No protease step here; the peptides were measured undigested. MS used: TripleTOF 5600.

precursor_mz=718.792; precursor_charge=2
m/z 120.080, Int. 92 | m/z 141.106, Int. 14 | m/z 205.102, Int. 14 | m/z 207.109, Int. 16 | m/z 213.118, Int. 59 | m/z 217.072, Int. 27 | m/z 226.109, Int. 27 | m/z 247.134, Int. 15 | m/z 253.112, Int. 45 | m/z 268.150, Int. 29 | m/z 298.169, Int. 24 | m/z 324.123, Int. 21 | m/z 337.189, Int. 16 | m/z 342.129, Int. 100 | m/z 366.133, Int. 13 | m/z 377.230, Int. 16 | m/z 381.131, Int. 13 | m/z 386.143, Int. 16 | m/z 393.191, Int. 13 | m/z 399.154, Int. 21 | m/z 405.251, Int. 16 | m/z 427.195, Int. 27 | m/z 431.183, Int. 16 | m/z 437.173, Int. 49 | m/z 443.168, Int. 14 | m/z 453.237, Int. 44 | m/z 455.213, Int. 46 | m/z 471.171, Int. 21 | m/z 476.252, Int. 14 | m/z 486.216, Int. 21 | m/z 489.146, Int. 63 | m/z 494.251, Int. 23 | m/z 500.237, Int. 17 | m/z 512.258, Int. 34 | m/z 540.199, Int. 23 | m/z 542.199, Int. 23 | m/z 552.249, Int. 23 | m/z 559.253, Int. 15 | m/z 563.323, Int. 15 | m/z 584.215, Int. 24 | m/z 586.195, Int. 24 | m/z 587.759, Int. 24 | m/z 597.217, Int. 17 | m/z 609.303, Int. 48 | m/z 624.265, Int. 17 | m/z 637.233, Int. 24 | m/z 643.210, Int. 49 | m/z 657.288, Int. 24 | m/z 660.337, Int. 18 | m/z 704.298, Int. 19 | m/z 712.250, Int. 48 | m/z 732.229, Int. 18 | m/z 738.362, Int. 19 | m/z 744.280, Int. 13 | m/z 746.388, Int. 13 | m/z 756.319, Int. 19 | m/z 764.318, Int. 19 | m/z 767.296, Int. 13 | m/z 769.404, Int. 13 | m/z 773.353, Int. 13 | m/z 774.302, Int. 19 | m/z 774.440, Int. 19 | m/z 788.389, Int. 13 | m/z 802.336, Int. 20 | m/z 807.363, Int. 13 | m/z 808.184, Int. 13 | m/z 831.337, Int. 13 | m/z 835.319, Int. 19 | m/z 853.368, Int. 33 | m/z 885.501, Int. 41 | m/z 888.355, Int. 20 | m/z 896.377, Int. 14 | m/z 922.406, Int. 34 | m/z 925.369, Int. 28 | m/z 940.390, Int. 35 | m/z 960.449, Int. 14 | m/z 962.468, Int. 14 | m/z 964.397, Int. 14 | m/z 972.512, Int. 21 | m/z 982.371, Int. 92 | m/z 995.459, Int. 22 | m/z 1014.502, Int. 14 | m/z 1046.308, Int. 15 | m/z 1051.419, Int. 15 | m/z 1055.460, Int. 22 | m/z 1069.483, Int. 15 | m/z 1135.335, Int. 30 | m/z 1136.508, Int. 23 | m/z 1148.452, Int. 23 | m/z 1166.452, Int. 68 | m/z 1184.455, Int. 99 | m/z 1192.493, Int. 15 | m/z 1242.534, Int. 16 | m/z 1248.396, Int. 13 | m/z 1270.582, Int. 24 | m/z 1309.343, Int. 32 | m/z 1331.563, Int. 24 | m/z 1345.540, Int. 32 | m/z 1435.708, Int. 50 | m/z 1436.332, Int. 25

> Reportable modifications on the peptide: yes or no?
No reportable modification.

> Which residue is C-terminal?
S, that is, serine.

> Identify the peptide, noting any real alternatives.
1. DEPLGPEDEDSFS (confidence 0.99)

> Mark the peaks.
imm(F): 120.080
y2: 253.112
b3-H2O: 324.123
b3: 342.129
int GPED: 399.154
y4-H2O: 437.173
b4: 455.213
int PEDE: 471.171
int EDED: 489.146
y5: 584.215
int PEDED: 586.195
b6: 609.303
b8-H2O: 835.319
b8: 853.368
y8: 925.369
b9-H2O: 964.397
b9: 982.371
b11-H2O: 1166.452
b11: 1184.455
y11: 1192.493
b12: 1331.563

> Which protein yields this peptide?
B-lymphocyte antigen CD19 (CD19, P15391), residues 444 to 456.

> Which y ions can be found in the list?
y2, y5, y8 and y11.

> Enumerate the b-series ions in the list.
b3, b4, b6, b8, b9, b11 and b12.

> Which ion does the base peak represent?
What appears at m/z 342.129 is b3, namely the first 3 residues (DEP), charge 1+.